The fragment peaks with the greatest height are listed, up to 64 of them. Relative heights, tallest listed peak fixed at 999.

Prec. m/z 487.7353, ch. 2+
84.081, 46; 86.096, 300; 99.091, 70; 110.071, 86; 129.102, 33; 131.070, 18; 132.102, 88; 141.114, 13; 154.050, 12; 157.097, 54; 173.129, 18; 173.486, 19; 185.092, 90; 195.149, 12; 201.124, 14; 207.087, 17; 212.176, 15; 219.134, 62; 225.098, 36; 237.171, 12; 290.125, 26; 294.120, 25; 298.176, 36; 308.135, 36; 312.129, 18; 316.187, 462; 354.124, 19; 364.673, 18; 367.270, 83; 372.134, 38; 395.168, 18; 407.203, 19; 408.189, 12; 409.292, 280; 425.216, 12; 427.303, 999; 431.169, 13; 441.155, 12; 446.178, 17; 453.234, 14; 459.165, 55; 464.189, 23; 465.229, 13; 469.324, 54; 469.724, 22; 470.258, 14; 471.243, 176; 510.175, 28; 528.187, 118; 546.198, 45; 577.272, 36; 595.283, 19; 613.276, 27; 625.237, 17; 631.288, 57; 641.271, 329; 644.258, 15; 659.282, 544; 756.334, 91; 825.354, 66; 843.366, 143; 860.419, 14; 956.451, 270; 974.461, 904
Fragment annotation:
86.096,imm. L/I
110.071,imm. H
132.102,y1
157.097,internal PS-CO
185.092,internal PS
201.124,y2-H2O
207.087,internal HS-H2O
219.134,y2
225.098,internal HS
294.120,internal HSS-H2O
298.176,y3-H2O
308.135,b3-CH4SO
312.129,internal HSS
316.187,y3
354.124,b3-H2O
372.134,b3
395.168,b4-CH4SO
425.216,internal HSSI
431.169,a4
441.155,b4-H2O
459.165,b4
528.187,b5-H2O
546.198,b5
595.283,b6-CH4SO
631.288,a6
641.271,b6-H2O
659.282,b6
756.334,b7
825.354,b8-H2O
843.366,b8
974.461,parent
Candidate: SM[Oxidation]HSSIPSI 98%
Mods: oxidation on M2; Molecular formula: C40H67N11O15S; Bonds covered: 6 of 8; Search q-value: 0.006; Source protein: Polyhomeotic-like protein 3 (PHC3, Q8NDX5); Residues: 680-688; Taxon: Homo sapiens; Measured neutral mass: 973.456 Da

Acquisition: Species: Homo sapiens. Sample conditions: run type: fraction series; strain: SK-N-MC expressing HLA-A*02:01; material: cells; health: Ewing sarcoma; treatment: untreated; extract: HLA class I peptides (bb7.2 immunoprecipitation); fraction: 8. Protease digestion: not performed. MS instrument: Orbitrap Fusion.